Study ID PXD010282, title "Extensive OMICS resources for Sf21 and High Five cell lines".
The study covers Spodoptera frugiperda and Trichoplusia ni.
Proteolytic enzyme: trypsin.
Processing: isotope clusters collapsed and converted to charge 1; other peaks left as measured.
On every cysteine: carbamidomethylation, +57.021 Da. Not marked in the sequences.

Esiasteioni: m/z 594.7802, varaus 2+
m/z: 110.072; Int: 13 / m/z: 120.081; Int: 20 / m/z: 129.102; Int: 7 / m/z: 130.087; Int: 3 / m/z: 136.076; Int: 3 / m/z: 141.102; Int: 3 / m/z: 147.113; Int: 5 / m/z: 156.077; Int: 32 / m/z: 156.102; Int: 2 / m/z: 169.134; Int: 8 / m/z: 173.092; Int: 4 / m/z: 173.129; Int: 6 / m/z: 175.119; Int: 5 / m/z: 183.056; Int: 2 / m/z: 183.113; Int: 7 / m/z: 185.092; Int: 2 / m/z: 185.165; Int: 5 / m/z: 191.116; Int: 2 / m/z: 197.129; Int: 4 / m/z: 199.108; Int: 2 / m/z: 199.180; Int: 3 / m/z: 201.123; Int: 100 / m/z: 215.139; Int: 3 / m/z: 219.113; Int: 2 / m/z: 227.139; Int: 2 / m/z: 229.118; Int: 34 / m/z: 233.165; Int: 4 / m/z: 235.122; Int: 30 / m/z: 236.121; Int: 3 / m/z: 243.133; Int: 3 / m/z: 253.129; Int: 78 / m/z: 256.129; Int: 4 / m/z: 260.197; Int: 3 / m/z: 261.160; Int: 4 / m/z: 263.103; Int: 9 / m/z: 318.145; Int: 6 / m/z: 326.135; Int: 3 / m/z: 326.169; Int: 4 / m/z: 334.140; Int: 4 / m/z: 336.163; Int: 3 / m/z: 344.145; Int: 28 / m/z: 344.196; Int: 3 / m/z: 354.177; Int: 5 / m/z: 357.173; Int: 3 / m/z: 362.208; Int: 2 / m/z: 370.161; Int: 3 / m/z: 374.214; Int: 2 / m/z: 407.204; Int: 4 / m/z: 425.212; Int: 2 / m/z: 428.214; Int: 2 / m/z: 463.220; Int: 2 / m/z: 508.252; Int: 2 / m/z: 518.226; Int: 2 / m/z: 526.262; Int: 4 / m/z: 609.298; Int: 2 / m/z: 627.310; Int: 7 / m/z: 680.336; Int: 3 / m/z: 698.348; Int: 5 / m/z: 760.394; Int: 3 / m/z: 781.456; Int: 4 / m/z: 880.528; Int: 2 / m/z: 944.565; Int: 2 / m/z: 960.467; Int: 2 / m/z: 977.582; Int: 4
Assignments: imm H (110.07), imm F (120.08), y1 (156.08), internal-AT (173.09), internal-FA-CO (191.12), internal-TP (199.11), a2 (201.12), internal-FA (219.11), b2 (229.12), y2 (253.13), internal-DF (263.10), b3-H2O (326.14), internal-DFA (334.14), y3-H2O (336.16), b3 (344.15), y3 (354.18), y4-H2O (407.20), y4 (425.21), y5-H2O (508.25), y5 (526.26), y6-H2O (609.30), y6 (627.31), y7-H2O (680.34), y7 (698.35)
Match: DLDFATTATPH [near certain, 99%]
Modifications: none; Calculated mass: 1187.5459 Da; Precursor mass error: -0.0 ppm; Intensity explained: 69%; Bonds covered: 9 of 10; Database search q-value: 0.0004; Neutral mass: 1187.546 Da; Cleavage: one end was not made by the enzyme; Order not shown by the fragments: D1-L2